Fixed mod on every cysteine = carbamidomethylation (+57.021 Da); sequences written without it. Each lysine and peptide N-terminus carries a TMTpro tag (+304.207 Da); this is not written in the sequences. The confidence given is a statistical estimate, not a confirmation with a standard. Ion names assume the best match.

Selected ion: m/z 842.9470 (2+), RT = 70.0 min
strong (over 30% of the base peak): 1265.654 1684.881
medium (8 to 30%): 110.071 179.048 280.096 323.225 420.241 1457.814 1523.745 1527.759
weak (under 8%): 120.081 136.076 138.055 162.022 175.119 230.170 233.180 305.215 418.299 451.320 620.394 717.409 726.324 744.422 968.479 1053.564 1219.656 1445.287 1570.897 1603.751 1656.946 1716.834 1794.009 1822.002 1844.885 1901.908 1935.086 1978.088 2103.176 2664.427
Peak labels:
immonium Y	136.076
y1	175.119
tag ion	305.215
b1	420.241
b4	717.409
y7	968.479
b8	1219.656
y10	1265.654
p	1684.881
Peptide matches:
- DPSLPYLEQYR [0.90]
PTMs: only the fixed ones; Theoretical neutral mass: 1683.8793 Da; Share of listed intensity explained: 50%; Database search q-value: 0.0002; Neutral mass: 1683.879 Da; Residues whose order the peaks leave open: P2-L4, P5-E8, Q9-Y10

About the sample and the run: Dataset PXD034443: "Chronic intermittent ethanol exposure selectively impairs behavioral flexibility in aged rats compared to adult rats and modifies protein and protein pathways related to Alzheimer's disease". Source species: Rattus norvegicus. The sample: material: hippocampus; time: aged (70 weeks old at start); tmt mix: ethanol gavage and water gavage rats; fraction: 21. Protease used: trypsin. Instrument for these spectra: Q Exactive HF.